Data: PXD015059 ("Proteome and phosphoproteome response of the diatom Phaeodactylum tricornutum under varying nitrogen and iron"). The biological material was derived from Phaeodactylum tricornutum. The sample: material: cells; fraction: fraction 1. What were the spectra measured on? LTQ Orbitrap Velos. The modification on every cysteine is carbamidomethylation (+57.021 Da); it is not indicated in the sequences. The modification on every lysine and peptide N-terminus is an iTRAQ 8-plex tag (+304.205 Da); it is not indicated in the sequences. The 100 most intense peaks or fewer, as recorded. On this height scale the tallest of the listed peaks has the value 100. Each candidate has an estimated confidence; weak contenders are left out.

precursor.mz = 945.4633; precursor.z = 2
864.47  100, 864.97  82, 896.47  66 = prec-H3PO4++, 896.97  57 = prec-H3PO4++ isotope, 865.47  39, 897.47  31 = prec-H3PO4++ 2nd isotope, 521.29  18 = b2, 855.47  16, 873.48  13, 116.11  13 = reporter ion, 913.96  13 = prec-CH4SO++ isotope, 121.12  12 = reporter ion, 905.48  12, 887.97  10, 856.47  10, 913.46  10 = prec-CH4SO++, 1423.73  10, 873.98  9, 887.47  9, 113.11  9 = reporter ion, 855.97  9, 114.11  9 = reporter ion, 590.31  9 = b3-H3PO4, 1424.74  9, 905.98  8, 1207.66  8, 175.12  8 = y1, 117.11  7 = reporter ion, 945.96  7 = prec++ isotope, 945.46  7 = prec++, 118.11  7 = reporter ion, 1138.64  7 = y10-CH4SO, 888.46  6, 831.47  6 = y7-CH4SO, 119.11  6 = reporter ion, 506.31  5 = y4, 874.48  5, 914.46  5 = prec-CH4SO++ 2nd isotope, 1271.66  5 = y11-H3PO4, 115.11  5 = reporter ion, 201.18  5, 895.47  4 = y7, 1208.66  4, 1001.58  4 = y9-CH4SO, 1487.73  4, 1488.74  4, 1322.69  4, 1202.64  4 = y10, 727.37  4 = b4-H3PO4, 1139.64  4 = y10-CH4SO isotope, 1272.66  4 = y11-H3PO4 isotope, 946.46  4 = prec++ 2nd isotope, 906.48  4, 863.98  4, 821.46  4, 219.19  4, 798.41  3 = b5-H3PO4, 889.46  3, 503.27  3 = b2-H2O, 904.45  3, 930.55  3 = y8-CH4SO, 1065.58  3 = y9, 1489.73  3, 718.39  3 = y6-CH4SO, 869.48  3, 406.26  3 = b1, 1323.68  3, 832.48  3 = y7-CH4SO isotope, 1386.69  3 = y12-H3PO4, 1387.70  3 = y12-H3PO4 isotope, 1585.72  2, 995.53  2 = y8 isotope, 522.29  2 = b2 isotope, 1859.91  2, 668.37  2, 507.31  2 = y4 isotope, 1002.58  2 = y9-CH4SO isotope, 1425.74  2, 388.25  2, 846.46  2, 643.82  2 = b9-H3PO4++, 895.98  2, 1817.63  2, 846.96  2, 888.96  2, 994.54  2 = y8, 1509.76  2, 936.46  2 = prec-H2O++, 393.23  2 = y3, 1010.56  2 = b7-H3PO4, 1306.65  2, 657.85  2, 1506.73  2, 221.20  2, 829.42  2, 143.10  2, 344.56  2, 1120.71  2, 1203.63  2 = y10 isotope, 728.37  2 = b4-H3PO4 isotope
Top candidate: TDS(ph)HAVLM(ox)ELFAR, confident
Modifications: phosphorylation on S3 and oxidation on M8
Chemical formula: C72[13C]7H129N21[15N]O27PS
Theoretical neutral mass: 1888.9061 Da
Precursor error: +3.1 ppm
Share of listed intensity explained: 47%
Bond coverage: 9 of 12
Neutral mass: 1888.912 Da
Order not fixed by the main ion series: L7-E9, F11-A12